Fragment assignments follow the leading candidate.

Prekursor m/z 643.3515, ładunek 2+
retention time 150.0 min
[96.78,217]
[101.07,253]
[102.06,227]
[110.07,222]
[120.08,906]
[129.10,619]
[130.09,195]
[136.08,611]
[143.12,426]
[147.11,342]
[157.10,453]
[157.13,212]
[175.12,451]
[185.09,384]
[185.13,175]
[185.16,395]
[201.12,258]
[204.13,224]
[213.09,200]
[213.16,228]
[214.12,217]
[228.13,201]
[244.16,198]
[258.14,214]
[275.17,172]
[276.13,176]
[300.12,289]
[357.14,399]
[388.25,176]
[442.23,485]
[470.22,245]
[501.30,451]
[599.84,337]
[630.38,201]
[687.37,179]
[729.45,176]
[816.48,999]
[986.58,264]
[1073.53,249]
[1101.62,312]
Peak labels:
101.07  Q immonium
102.06  E immonium
129.10  y1-H2O
130.09  y1-NH3
147.11  y1
157.10  a2
185.09  b2
258.14  y2-NH3
275.17  y2
300.12  b3
357.14  b4
388.25  y3
442.23  a5
470.22  b5
599.84  y11^2
630.38  y5
729.45  y6
816.48  y7
986.58  y9
1101.62  y10
Shortlist:
- SPDGISVELLQK - 99%
Elemental formula: C56H96N14O20
Precursor error: -3.2 ppm
Intensity explained: 52%
Bonds covered: 10 of 11
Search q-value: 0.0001
Order taken from the database: E8-L9

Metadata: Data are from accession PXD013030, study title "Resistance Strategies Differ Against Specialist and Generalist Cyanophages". Recorded for this sample: organism: Synechococcus; treatment: cyanophage infection. The digestion used trypsin. Spectra were acquired by HCD fragmentation; the instrument was Q Exactive.